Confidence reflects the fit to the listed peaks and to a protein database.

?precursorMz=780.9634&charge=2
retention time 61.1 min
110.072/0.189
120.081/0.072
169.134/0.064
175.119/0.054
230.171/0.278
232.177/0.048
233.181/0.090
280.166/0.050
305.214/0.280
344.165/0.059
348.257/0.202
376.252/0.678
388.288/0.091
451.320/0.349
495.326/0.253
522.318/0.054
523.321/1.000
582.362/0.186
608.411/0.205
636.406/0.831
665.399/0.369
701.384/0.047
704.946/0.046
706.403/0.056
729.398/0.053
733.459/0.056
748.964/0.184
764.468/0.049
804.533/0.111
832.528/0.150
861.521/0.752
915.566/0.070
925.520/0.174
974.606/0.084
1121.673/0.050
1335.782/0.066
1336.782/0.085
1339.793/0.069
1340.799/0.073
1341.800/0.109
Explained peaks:
imm. F 120.081
intact tag 305.214
internal PVM[Oxidation] 344.165
a(1) 348.257
b(1) 376.252
y(1) 451.320
a(2) 495.326
b(2) 523.321
y(2) 582.362
a(3) 608.411
b(3) 636.406
y(3)-CH4SO 665.399
y(3) 729.398
b(4) 733.459
precursor-CH4SO 2+ 748.964
y(4)-CH4SO 764.468
a(5) 804.533
b(5) 832.528
y(5)-CH4SO 861.521
b(6)-CH4SO 915.566
y(5) 925.520
y(6)-CH4SO 974.606
y(7)-CH4SO 1121.673
Shortlist:
  [TMTpro]-AFLPVM[Oxidation]MK[TMTpro] - firm, 98%
Formula: C60[13C]14H123N11[15N]4O16S2
Precursor mass error: +3.7 ppm
Matched intensity: 81%
Cleavages seen: 7 of 7
Source protein: Estradiol 17-beta-dehydrogenase 11 (Hsd17b11, Q9EQ06)
Protein positions: 154-161
Organism: Mus musculus
Measured neutral mass: 1559.912 Da
Order not shown by the fragments: none

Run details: The sample derives from Mus musculus. Sample conditions: run type: fraction series; material: liver; fraction: 15. Cleavage enzyme: trypsin. Fragmentation: HCD; instrument: Orbitrap Exploris 480.